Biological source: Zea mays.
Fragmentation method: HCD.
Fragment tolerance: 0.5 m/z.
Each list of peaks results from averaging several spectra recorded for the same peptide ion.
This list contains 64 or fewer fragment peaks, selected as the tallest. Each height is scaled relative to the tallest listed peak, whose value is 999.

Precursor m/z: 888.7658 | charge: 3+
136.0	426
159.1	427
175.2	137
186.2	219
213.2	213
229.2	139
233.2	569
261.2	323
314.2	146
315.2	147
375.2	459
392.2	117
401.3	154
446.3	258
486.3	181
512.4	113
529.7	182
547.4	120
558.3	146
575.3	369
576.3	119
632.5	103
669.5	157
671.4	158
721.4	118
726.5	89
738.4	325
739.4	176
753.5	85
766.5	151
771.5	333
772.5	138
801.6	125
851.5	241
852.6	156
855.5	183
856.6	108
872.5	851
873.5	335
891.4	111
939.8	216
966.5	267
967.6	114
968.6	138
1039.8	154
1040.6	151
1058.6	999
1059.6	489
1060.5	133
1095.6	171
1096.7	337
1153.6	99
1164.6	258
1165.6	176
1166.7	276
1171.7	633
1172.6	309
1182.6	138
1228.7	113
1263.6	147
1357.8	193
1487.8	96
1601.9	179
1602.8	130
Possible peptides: {"LVPYNAEYLDESVLWTESHDVGK": 0.90}
Molecular formula: C121H178N28O40
Matched intensity: 53%
Bonds covered: 11 of 22
Annotated peaks:
136.0  Imm-Y
159.1  Imm-W
186.2  y_2-18
213.2  b_2
401.3  y_4-17
738.4  b_13-18(2+)
753.5  y_7-18
771.5  y_7
772.5  y_7 isotope
801.6  y_14(2+)
851.5  y_22(3+)
855.5  y_8-17
856.6  y_8-17 isotope
872.5  y_8
873.5  y_8 isotope
939.8  y_16(2+)
1039.8  y_18(2+)
1058.6  y_9
1059.6  y_9 isotope
1096.7  y_19(2+)
1153.6  y_10-18
1171.7  y_10
1172.6  y_10 isotope
1357.8  y_12
1601.9  y_14
1602.8  y_14 isotope